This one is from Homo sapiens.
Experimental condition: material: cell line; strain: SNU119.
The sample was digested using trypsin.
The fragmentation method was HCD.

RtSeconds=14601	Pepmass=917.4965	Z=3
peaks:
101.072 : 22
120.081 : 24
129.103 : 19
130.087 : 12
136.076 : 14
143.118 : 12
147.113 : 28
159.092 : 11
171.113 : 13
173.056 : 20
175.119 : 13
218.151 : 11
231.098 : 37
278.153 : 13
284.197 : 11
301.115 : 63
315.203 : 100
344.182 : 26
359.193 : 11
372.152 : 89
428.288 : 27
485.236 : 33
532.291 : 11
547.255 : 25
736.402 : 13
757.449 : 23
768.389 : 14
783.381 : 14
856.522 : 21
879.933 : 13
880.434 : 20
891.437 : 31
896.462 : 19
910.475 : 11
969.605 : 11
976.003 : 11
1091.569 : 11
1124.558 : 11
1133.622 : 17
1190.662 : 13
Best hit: (carb)-EQALSTLQLEHTSTQALVSELLPAK
Probability correct: 90%
Not ruled out: none in contention
Calculated mass: 2749.4498 Da | Precursor mass error: +6.5 ppm | Intensity explained: 63% | Source protein: Nuclear mitotic apparatus protein 1 (NUMA1, Q14980) | Protein positions: 1340-1364 | Organism: Homo sapiens
Assigned peaks: y3 = 315.203, b3 = 372.152, b2 = 301.115, b4 = 485.236, b16++ = 891.437, y1 = 147.113, y4 = 428.288, y7 = 757.449, Imm-Q = 101.072, y8 = 856.522, b1 = 173.056, y1-H2O = 129.103, y21++ = 1133.622, b14-NH3++ = 783.381, b7-H2O = 768.389, y1-NH3 = 130.087, internal ALV = 284.197, y2 = 218.151, y9 = 969.605